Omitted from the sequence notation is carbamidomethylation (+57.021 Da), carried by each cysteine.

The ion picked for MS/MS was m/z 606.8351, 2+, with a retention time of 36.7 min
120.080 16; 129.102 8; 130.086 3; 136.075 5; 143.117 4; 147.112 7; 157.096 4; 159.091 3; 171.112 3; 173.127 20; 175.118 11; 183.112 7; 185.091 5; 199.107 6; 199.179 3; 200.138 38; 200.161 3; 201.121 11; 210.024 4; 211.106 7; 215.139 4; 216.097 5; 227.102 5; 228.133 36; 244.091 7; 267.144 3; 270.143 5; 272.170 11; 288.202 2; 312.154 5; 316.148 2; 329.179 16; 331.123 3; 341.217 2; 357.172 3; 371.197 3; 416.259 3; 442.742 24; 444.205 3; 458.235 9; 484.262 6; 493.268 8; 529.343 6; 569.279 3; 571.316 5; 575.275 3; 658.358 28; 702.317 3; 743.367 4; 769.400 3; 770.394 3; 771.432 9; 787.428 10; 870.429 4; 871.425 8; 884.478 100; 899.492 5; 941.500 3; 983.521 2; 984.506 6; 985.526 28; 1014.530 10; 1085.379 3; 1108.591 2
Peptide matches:
#1 NLTPEEIQIR, 0.99
Modifications: none
Calculated mass: 1211.6510 Da
Mass error: +3.8 ppm
Bonds covered: 7 of 9
Protein: J domain-containing protein (dnj-25, A0A486WXP9)
Protein's organism: Caenorhabditis elegans
Ions assigned:
- y(1)+ +R, 175.118
- y(2)+ +I, 288.202
- y(3)+ +Q, 416.259
- y(4)+ +I, 529.343
- y(6)+ +EE, 787.428
- y(7)+ +P, 884.478
- y(7)++, 442.742
- y(8)+ +T, 985.526
- y(8)++, 493.268
- b(2)+ +NL, 228.133
- b(3)+ +T, 329.179
- y(6)-NH3+, 770.394
- y(8)-H2O++, 484.262
- b(2)-NH3+, 211.106
- b(3)-NH3+, 312.154
- a(2)+, 200.138
- int. TP-CO, 171.112
- int. TP, 199.107
- int. LT, 215.139
- int. PE, 227.102

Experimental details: The material is from Caenorhabditis elegans. Sample conditions: material: embryos; treatment: heat stress (26 °C); extract: GFP-Trap immunoprecipitation. The peptides come from proteins digested with trypsin. Note that the data were acquired on Orbitrap Exploris 480 with HCD fragmentation.